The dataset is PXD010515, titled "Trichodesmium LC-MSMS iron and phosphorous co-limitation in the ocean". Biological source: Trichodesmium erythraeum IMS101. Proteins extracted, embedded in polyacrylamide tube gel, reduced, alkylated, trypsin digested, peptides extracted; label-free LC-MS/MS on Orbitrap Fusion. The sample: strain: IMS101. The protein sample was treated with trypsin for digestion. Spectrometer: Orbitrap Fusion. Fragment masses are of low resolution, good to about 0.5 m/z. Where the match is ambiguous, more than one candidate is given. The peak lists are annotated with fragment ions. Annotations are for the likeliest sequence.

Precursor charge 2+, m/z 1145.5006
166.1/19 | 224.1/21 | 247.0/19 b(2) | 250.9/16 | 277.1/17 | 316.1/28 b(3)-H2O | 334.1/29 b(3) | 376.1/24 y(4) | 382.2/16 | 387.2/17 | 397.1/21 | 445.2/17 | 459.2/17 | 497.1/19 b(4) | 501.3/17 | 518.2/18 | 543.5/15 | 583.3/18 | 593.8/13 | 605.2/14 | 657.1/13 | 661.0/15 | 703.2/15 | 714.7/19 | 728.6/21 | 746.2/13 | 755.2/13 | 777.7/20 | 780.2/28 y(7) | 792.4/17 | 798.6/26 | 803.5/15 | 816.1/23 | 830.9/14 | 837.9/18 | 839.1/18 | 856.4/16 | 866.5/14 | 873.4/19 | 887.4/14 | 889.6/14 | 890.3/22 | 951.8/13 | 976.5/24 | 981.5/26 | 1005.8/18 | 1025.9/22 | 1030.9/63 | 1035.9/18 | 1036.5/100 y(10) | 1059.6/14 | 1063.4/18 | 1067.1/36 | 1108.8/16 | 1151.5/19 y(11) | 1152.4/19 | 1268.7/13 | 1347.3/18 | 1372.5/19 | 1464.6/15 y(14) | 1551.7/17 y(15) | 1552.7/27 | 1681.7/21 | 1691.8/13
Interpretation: VM(ox)SYIESGQQDGAQMLC(cam)GGSR
Confidence: 90%
Modified residues: oxidation on M2 and carbamidomethylation on C17
Elemental formula: C91H148N28O35S3
Calculated mass: 2288.9824 Da
Precursor error: +1.9 ppm
Explained intensity: 23%
Bond coverage: 9 of 20
Organism: Trichodesmium erythraeum
Precursor neutral mass: 2288.987 Da